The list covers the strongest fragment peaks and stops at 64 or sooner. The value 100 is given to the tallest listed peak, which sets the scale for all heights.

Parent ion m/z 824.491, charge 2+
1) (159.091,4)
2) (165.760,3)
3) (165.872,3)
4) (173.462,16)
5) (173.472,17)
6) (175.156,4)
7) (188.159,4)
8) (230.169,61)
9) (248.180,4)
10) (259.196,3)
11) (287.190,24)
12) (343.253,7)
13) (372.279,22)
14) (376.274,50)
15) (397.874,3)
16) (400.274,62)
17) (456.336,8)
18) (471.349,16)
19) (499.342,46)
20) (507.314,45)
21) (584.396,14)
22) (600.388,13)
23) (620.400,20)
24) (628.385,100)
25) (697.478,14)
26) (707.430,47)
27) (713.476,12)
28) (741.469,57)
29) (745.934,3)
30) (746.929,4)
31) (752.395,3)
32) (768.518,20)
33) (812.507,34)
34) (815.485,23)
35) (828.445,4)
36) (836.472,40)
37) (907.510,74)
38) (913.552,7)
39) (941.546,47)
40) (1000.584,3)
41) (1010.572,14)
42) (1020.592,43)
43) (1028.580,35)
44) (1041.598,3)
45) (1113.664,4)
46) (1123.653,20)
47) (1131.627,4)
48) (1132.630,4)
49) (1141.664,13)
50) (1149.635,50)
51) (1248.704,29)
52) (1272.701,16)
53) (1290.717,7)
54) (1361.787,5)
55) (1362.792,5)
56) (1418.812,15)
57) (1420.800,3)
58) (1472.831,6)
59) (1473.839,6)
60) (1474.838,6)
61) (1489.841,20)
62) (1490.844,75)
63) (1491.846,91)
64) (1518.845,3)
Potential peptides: {"(+229.16)-GLVEIAESIMK(+229.16)": 0.99}
Mods: a TMT 6/10/11-plex tag on the N-terminus and a TMT 6/10/11-plex tag on K11
Monoisotopic mass: 1646.9683 Da
Cleavages seen: 10 of 10
Measured neutral mass: 1646.967 Da
Annotation: y1 at 376.274, y2 at 507.314, y3 at 620.400, y4 at 707.430, y5 at 836.472, y6 at 907.510, y7 at 1020.592, y8 at 1149.635, y9 at 1248.704, y10 at 1361.787, b1 at 287.190, b2 at 400.274, b3 at 499.342, b4 at 628.385, b5 at 741.469, b6 at 812.507, b7 at 941.546, b8 at 1028.580, b9 at 1141.664, b10 at 1272.701, y8-H2O at 1131.627, b8-H2O at 1010.572, b9-H2O at 1123.653, a1 at 259.196, a2 at 372.279, a3 at 471.349, a4 at 600.388, a5 at 713.476, a7 at 913.552, a8 at 1000.584, a9 at 1113.664, p-H2O++ at 815.485, intact tag at 230.169, y8-H2O 13C at 1132.630, y10 13C at 1362.792

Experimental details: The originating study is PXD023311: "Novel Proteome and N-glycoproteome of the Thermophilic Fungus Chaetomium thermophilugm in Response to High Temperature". The sample was obtained from Thermochaetoides thermophila. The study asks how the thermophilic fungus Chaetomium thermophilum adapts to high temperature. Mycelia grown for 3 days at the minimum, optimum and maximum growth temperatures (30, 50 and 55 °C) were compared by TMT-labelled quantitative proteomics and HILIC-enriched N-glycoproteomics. Sample details: strain: CGMCC 3.17990; material: mycelium; medium: CCM medium; time: 3 days growth; temperature: 30, 50 and 55 °C mixed in one TMT set; fraction: 12. The peptides result from digestion with trypsin. Data were collected with HCD fragmentation on Q Exactive Plus.